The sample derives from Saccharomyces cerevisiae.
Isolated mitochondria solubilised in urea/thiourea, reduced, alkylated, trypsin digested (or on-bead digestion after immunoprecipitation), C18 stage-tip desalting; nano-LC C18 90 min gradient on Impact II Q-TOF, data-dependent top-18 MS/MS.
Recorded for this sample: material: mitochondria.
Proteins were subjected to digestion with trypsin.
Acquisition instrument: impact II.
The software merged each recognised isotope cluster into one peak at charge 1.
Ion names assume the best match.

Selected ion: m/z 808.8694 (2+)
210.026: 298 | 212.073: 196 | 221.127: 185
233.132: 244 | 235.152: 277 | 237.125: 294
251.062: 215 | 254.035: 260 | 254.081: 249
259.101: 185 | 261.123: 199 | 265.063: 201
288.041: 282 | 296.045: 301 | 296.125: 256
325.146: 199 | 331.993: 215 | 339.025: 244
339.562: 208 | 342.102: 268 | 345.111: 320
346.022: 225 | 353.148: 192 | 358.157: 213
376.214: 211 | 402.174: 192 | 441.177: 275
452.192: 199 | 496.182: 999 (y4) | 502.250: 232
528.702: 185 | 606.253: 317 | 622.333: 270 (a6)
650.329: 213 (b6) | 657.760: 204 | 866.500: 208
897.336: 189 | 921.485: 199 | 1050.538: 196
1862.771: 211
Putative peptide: GGKPYFIPC[Carbamidomethyl]TPYGC[Carbamidomethyl]
Confidence: 50%
Precursor neutral mass: 1615.724 Da